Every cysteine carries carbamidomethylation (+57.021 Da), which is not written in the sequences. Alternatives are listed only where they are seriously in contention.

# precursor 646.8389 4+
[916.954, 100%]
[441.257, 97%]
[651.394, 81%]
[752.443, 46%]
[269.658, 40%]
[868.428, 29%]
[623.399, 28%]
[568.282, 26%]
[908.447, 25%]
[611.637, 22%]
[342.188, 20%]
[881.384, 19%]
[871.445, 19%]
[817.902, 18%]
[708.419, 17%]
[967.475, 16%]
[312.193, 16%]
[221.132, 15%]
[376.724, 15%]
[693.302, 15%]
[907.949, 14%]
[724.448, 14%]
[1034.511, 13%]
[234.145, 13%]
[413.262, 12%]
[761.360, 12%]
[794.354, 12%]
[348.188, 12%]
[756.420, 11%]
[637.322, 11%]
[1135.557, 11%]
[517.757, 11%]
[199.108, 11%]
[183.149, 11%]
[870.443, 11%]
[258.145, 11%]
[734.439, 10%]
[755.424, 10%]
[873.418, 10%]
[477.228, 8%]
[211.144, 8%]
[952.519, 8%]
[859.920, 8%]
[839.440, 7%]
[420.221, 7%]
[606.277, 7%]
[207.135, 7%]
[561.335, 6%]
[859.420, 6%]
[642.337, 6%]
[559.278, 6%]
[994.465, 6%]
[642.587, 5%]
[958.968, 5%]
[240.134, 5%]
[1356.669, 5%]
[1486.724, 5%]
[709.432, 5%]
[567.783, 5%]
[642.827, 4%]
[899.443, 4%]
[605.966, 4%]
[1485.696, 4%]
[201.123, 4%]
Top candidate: RNAVPITPTLNREQLSTSEENSK
Posterior probability: 0.99
Calculated monoisotopic mass: 2583.3253 Da
Share of listed intensity explained: 75%
Backbone bonds with an ion: 16 of 22
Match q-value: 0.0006
From protein: Alpha-S2-casein (CSN1S2, P02663)
Order taken from the database: R1-A3, N11-Q14, S22-K23
Fragment matches:
183.149 internal-PI-28
199.108 internal-TP
201.123 internal-LS
211.144 internal-PI
221.132 b4^2
234.145 y2
269.658 b5^2
312.193 internal-PIT
342.188 b3
348.188 y3
376.724 b7^2
413.262 a4
441.257 b4
477.228 y4
606.277 y5
611.637 y16^3
623.399 a6
642.337 prec-18^4
642.587 prec-17^4
651.394 b6
693.302 y6
724.448 a7
752.443 b7
761.360 y13^2
794.354 y7
817.902 y14^2
859.420 y15-18^2
859.920 y15-17^2
868.428 y15^2
881.384 y8
907.949 y16-18^2
908.447 y16-17^2
916.954 y16^2
958.968 y17-17^2
967.475 y17^2
994.465 y9

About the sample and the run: In terms of species, the sample is from Homo sapiens. The proteins had been digested by trypsin. Recorded with HCD fragmentation (instrument: Orbitrap Exploris 480).